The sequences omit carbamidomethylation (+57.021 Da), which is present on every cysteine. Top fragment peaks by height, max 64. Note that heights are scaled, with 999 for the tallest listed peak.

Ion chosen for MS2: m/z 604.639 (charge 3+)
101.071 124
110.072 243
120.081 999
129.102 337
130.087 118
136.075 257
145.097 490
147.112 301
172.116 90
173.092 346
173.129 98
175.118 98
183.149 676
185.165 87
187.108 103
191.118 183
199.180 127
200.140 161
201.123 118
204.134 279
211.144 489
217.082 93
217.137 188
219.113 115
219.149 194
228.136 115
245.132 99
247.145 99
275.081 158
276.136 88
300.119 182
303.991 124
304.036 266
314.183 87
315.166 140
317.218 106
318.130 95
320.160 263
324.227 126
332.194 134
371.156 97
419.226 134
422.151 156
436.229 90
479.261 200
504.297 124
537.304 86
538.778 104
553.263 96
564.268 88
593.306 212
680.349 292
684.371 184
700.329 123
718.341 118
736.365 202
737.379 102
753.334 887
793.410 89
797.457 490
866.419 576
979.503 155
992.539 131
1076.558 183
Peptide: TAFVSETPLICNFQGK (0.99)
Formula: C81H126N20O25S
Explained intensity: 67%
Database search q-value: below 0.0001
Assignments: {"147.112": "y1", "204.134": "y2", "332.194": "y3", "479.261": "y4", "593.306": "y5", "753.334": "y6", "866.419": "y7", "979.503": "y8", "1076.558": "y9", "538.778": "y9(2+)", "173.092": "b2", "320.160": "b3", "419.226": "b4", "129.102": "y1-H2O", "130.087": "y1-NH3", "187.108": "y2-NH3", "314.183": "y3-H2O", "315.166": "y3-NH3", "718.341": "b7-H2O", "145.097": "a2", "183.149": "internal-PL-CO", "191.118": "internal-AF-CO", "211.144": "internal-PL", "217.082": "internal-SE", "219.113": "internal-AF", "219.149": "internal-FV-CO", "247.145": "internal-FV", "275.081": "internal-CN", "276.136": "internal-FQ", "300.119": "internal-SET-H2O", "318.130": "internal-SET", "324.227": "internal-PLI", "422.151": "internal-CNF", "101.071": "Q immonium", "120.081": "F immonium"}

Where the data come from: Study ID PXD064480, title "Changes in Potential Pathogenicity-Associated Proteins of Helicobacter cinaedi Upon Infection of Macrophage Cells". The sample was prepared from Helicobacter cinaedi CCUG 18818 = ATCC BAA-847. Proteome of Helicobacter cinaedi strain BAA-847 was profiled under standard culture conditions and after 24 h infection of M1-type macrophages derived from donor blood, to find proteins linked to pathogenicity and foam cell formation. Experimental condition: strain: ATCC BAA-847. Enzyme: trypsin. Spectra were acquired on Q Exactive HF.